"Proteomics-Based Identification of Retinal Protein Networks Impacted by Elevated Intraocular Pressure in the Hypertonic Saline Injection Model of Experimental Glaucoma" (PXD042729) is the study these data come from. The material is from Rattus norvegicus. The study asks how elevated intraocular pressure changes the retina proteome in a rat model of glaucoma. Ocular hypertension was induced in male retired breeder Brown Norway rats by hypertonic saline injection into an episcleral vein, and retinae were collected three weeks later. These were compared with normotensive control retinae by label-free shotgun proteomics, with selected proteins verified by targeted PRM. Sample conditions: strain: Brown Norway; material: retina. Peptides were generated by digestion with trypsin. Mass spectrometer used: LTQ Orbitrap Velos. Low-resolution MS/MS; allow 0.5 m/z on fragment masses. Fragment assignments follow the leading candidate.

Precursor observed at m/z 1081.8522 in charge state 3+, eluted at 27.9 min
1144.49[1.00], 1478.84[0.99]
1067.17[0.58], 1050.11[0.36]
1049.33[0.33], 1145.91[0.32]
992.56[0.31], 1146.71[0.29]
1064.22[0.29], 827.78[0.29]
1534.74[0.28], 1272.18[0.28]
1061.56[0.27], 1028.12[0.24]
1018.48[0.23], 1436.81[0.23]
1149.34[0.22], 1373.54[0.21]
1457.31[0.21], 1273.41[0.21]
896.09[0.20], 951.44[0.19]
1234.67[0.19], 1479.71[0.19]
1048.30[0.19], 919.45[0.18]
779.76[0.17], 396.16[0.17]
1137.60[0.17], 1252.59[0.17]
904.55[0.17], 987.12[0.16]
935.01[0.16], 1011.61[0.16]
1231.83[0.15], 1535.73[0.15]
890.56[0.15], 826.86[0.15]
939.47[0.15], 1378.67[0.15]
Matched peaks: 827.78 (y15 2+) | 896.09 (y16 2+) | 904.55 (y7) | 935.01 (b17-H2O 2+) | 987.12 (y26 3+) | 992.56 (b18 2+) | 1048.30 (y9 or y28 3+) | 1050.11 (b19 2+) | 1061.56 (b10) | 1145.91 (y10) | 1378.67 (y24 2+) | 1478.84 (b27 2+)
Best candidate: TPSSDVLVFDYTKHPAKPDPSGEC(cam)N(deam)PDLR (prob. 0.40) or TPSSDVLVFDYTKHPAKPDPSGEC(cam)NPDLR at M+1 (prob. 0.30) or TPSSDVLVFDYTKHPAKPDPSGEC(cam)NPDLR(cit) (prob. 0.05)
Measured neutral mass: 3242.535 Da